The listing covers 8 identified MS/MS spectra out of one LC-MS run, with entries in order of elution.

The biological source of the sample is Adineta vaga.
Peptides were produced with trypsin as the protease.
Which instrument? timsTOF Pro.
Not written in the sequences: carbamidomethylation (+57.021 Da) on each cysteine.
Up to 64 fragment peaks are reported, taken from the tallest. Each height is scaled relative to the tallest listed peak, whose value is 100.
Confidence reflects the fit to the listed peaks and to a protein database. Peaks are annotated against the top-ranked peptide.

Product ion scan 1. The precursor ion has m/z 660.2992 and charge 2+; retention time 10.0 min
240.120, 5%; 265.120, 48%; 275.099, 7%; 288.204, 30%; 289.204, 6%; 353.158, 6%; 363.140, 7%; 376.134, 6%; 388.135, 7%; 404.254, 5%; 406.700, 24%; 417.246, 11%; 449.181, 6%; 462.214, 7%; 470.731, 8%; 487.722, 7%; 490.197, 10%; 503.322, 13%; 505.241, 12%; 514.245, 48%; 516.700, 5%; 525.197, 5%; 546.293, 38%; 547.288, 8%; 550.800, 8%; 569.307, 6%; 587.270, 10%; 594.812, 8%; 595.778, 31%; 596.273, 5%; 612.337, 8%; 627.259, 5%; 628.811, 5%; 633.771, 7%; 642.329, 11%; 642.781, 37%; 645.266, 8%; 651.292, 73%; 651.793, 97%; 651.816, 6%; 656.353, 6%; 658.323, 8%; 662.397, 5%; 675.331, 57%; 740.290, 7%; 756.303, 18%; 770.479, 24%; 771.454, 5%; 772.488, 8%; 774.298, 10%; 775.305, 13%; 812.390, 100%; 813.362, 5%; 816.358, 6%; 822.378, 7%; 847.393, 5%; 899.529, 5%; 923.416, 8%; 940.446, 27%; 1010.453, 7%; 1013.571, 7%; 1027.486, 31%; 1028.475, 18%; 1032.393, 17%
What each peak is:
288.204 y2 +IR
417.246 y3 +E
546.293 y4 +E
675.331 y5 +E
812.390 y6 +H
406.700 y6(2+)
940.446 y7 +Q
470.731 y7(2+)
1027.486 y8 +S
514.245 y8(2+)
595.778 y9(2+) +Y
645.266 b5
774.298 b6 +E
1032.393 b8 +EE
516.700 b8(2+)
923.416 y7-NH3
462.214 y7-NH3(2+)
1010.453 y8-NH3
505.241 y8-H2O(2+)
587.270 y9-NH3(2+)
275.099 b2-H2O
490.197 b4-H2O
627.259 b5-H2O
756.303 b6-H2O
265.120 a2
651.292 prec-H2O(2+)
651.793 prec-NH3(2+)
353.158 internal SQH
388.135 internal EEE
525.197 internal HEEE
Best hit: EYSQHEEEIR (prob. 99%)
Theoretical neutral mass: 1318.5790 Da; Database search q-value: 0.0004

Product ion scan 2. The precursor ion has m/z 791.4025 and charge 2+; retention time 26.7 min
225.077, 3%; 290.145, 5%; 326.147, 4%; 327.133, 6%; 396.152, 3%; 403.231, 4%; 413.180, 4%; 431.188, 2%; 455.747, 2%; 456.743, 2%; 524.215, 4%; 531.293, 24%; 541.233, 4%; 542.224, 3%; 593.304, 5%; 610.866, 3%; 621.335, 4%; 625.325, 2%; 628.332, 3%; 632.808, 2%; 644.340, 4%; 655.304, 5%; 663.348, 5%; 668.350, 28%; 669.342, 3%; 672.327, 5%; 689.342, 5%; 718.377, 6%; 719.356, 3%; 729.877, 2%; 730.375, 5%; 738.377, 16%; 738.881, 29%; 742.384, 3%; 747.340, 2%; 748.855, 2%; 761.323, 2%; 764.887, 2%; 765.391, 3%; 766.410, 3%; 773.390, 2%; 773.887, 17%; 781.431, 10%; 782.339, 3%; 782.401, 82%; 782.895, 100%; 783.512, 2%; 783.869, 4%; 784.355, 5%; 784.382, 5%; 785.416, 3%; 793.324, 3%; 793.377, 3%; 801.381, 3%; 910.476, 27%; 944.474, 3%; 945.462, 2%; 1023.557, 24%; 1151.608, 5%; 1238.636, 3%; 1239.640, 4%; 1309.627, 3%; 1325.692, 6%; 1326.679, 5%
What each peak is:
290.145 y2 +DR
403.231 y3 +L
531.293 y4 +Q
668.350 y5 +H
781.431 y6 +I
910.476 y7 +E
455.747 y7(2+)
1023.557 y8 +I
1151.608 y9 +Q
1238.636 y10 +S
1325.692 y11 +S
663.348 y11(2+)
431.188 b4
672.327 b6 +QI
801.381 b7 +E
718.377 y12-H2O(2+)
326.147 b3-H2O
327.133 b3-NH3
413.180 b4-H2O
541.233 b5-H2O
542.224 b5-NH3
655.304 b6-NH3
784.355 b7-NH3
644.340 a6
782.401 prec-H2O(2+)
782.895 prec-NH3(2+)
1239.640 y10 13C
Best hit: QQSSQIEIHQLDR (prob. 99%)
Theoretical neutral mass: 1580.7907 Da; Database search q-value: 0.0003

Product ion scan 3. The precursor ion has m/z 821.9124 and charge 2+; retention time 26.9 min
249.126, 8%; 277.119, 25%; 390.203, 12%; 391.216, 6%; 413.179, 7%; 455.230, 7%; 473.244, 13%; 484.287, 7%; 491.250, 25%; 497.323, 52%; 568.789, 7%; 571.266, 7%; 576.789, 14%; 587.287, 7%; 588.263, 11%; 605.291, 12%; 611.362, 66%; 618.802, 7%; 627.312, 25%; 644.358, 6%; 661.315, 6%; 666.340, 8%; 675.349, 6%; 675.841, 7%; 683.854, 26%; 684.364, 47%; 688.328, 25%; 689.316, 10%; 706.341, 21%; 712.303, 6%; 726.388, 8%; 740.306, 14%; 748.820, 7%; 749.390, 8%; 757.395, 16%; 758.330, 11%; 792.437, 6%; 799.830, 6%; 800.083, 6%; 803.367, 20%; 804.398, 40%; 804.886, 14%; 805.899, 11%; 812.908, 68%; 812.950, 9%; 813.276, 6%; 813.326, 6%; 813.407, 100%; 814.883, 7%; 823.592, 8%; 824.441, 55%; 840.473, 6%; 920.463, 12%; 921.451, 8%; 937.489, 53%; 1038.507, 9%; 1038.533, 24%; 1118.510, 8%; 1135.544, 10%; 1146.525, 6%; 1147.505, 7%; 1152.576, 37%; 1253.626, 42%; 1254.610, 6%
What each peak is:
497.323 y4
611.362 y5 +N
726.388 y6 +D
937.489 y8 +NP
1038.533 y9 +T
1152.576 y10 +N
576.789 y10(2+)
1253.626 y11 +T
627.312 y11(2+)
683.854 y12(2+) +L
757.395 y13(2+) +F
277.119 b2 +EF
390.203 b3 +L
491.250 b4 +T
605.291 b5 +N
706.341 b6 +T
1146.525 b10
920.463 y8-NH3
1135.544 y10-NH3
618.802 y11-NH3(2+)
675.349 y12-NH3(2+)
473.244 b4-H2O
587.287 b5-H2O
588.263 b5-NH3
688.328 b6-H2O
689.316 b6-NH3
803.367 b7-NH3
249.126 a2
1118.510 a10
812.908 prec-H2O(2+)
813.407 prec-NH3(2+)
Best hit: EFLTNTNPDNPRPK (prob. 99%)
Theoretical neutral mass: 1641.8111 Da; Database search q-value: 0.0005

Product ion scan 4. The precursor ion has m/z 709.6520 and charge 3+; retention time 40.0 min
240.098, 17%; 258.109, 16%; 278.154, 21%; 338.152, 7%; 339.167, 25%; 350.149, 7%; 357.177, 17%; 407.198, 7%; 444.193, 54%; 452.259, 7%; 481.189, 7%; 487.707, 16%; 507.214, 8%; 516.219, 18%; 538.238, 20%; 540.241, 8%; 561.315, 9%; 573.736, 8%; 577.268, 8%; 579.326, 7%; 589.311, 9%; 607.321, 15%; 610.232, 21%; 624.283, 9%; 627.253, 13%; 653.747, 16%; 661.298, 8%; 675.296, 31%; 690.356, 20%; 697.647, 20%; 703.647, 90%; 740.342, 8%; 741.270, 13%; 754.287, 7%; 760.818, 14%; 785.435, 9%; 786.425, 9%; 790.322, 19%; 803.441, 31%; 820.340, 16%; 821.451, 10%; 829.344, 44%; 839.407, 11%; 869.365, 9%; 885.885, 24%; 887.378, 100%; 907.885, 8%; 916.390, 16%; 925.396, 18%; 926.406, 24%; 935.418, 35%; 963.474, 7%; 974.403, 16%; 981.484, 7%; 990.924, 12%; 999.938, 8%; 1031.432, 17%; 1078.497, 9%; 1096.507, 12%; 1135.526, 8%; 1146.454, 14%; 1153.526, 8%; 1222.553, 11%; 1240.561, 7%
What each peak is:
278.154 y2 +MK
407.198 y3 +E
538.238 y4 +M
675.296 y5 +H
338.152 y5(2+)
790.322 y6 +D
887.378 y7 +P
444.193 y7(2+)
974.403 y8 +S
487.707 y8(2+)
1031.432 y9 +G
516.219 y9(2+)
1146.454 y10 +D
573.736 y10(2+)
653.747 y11(2+) +C
760.818 y13(2+) +TL
829.344 y14(2+) +H
885.885 y15(2+) +L
935.418 y16(2+) +V
258.109 b2 +EQ
357.177 b3 +V
607.321 b5 +LH
821.451 b7 +TL
981.484 b8 +C
1096.507 b9 +D
1153.526 b10 +G
577.268 b10(2+)
1240.561 b11 +S
925.396 b16(2+)
990.924 b17(2+) +M
869.365 y7-H2O
507.214 y9-H2O(2+)
820.340 y14-H2O(2+)
926.406 y16-H2O(2+)
240.098 b2-H2O
339.167 b3-H2O
589.311 b5-H2O
690.356 b6-H2O
803.441 b7-H2O
963.474 b8-H2O
1078.497 b9-H2O
540.241 b9-NH3(2+)
1135.526 b10-H2O
1222.553 b11-H2O
916.390 b16-H2O(2+)
579.326 a5
703.647 prec-H2O(3+)
350.149 internal PDH
481.189 internal PDHM
610.232 internal PDHME
741.270 internal PDHMEM
Best hit: EQVLHTLCDGSPDHMEMK (prob. 99%)
Theoretical neutral mass: 2125.9231 Da; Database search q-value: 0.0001

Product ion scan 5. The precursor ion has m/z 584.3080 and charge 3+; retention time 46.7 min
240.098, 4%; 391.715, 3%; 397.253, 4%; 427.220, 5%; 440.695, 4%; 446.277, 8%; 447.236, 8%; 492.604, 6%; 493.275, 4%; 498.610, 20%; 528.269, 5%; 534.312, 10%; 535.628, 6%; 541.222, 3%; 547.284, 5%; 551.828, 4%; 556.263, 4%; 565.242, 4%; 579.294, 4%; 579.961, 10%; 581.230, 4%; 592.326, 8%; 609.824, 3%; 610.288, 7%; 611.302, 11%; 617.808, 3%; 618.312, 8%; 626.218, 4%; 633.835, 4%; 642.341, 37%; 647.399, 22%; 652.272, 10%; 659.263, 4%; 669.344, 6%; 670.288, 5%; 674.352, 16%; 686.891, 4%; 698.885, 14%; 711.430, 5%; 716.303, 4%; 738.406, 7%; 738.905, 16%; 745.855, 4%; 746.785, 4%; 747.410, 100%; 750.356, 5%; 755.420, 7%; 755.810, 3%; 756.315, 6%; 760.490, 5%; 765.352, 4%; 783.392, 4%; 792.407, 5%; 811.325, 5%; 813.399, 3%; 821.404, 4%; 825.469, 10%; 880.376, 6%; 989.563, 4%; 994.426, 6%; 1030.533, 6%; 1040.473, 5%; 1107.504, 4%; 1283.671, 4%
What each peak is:
446.277 y3 +WIK
711.430 y5 +KH
825.469 y6 +N
534.312 y8(2+) +EL
1283.671 y10 +TD
642.341 y10(2+)
698.885 y11(2+) +L
747.410 y12(2+) +P
498.610 y12(3+)
633.835 y10-NH3(2+)
738.406 y12-H2O(2+)
738.905 y12-NH3(2+)
240.098 b2-H2O
427.220 internal PLTD
556.263 internal PLTDE
669.344 internal PLTDEL
Best hit: EQPLTDELNKHWIK (prob. 99%)
Theoretical neutral mass: 1749.9050 Da; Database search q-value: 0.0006

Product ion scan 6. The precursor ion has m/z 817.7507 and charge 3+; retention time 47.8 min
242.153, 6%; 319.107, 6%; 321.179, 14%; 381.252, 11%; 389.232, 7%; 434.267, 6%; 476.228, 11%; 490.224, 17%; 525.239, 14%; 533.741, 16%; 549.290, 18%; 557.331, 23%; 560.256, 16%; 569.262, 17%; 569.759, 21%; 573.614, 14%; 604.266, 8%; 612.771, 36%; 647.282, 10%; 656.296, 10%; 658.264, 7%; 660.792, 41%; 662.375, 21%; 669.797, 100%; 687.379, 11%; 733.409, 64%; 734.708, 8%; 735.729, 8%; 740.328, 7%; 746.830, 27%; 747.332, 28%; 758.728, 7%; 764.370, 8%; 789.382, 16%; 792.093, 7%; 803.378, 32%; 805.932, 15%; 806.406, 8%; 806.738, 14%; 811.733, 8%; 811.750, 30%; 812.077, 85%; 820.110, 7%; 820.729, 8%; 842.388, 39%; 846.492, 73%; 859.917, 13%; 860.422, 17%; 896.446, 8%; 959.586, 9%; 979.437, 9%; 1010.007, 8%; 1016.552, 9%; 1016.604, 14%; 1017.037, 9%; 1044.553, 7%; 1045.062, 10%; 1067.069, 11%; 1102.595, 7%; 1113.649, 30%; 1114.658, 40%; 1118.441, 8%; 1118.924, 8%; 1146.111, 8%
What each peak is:
321.179 y3 +SSK
434.267 y4 +I
549.290 y5 +D
662.375 y6 +L
733.409 y7 +A
846.492 y8 +L
959.586 y9 +I
1016.604 y10 +G
1113.649 y11 +P
557.331 y11(2+)
1016.552 y20(2+)
1067.069 y21(2+) +T
1102.595 y22(2+) +A
1146.111 y23(2+) +S
319.107 b3 +CSA
658.264 b6 +THT
842.388 b8 +AL
979.437 b9 +H
490.224 b9(2+)
533.741 b10(2+) +S
569.262 b11(2+) +A
612.771 b12(2+) +S
669.797 b13(2+) +N
746.830 b15(2+) +PG
803.378 b16(2+) +I
859.917 b17(2+) +L
560.256 b11-H2O(2+)
660.792 b13-H2O(2+)
811.750 prec-H2O(3+)
812.077 prec-NH3(3+)
381.252 internal PGIL
569.759 b11(2+) 13C
747.332 b15(2+) 13C
860.422 b17(2+) 13C
1114.658 y11 13C
Best hit: CSATHTALHSASNPGILALDISSK (prob. 99%)
Theoretical neutral mass: 2450.2224 Da; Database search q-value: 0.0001

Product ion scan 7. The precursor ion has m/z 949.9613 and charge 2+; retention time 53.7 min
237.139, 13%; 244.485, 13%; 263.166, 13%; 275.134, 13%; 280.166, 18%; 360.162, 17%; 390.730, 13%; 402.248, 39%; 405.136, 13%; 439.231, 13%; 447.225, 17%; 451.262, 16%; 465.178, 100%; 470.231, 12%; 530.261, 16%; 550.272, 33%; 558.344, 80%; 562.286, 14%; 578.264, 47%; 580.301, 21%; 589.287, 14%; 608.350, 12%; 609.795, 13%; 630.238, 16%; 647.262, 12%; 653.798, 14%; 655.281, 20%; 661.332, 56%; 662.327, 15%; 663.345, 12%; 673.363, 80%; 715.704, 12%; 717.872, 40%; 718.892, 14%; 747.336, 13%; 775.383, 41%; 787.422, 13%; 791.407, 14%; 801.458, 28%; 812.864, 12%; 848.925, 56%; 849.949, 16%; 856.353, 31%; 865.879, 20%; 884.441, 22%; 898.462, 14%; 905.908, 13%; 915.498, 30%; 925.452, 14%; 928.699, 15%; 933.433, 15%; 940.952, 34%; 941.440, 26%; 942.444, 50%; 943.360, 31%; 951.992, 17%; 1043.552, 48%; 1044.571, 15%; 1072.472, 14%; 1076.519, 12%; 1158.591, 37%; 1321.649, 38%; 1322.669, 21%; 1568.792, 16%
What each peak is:
402.248 y3 +INR
558.344 y5 +GV
673.363 y6 +D
801.458 y7 +K
915.498 y8 +N
1043.552 y9 +Q
1158.591 y10 +D
1321.649 y11 +Y
661.332 y11(2+)
717.872 y12(2+) +I
775.383 y13(2+) +D
848.925 y14(2+) +F
884.441 y15(2+) +A
465.178 b4
578.264 b5 +I
856.353 b7 +YD
898.462 y8-NH3
550.272 a5
940.952 prec-H2O(2+)
941.440 prec-NH3(2+)
447.225 internal AFDI
Best hit: MAFDIYDQNKDGVINR (prob. 99%)
Theoretical neutral mass: 1897.8992 Da; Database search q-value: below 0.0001

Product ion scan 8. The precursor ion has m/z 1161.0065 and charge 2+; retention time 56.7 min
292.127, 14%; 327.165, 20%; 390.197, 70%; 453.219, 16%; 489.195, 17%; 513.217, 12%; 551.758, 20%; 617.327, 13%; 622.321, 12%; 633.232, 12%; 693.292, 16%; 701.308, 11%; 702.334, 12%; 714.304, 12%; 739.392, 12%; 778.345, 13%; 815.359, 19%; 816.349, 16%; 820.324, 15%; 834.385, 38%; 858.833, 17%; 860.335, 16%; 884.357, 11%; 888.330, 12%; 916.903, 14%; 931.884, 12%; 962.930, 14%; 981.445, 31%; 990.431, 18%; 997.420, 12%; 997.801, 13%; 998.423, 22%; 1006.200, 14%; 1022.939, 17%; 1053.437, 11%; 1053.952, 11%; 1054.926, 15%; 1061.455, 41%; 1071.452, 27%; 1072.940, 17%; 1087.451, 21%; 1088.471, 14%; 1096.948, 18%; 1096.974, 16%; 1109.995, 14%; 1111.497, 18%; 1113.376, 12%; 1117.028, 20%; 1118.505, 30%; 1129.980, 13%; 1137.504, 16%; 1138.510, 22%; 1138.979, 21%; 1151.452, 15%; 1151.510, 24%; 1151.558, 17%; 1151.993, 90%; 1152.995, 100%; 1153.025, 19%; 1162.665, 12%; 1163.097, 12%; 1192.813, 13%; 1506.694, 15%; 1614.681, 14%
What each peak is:
390.197 y3 +NEK
617.327 y5 +NI
834.385 y7 +GC
981.445 y8 +F
1118.505 y9 +H
997.420 y16(2+)
1061.455 y17(2+) +Q
1109.995 y18(2+) +P
327.165 b3 +TPQ
701.308 b6 +MGW
815.359 b7 +N
1088.471 b9 +SW
1022.939 b17(2+)
1087.451 b18(2+) +E
884.357 b8-H2O
1071.452 b9-NH3
1151.510 prec-H2O(2+)
1151.993 prec-NH3(2+)
489.195 internal MGWN
714.304 internal PQMGWN
Best hit: TPQMGWNSWNHFGCNINEK picked at isotope +1 (prob. 90%)
Theoretical neutral mass: 2318.9950 Da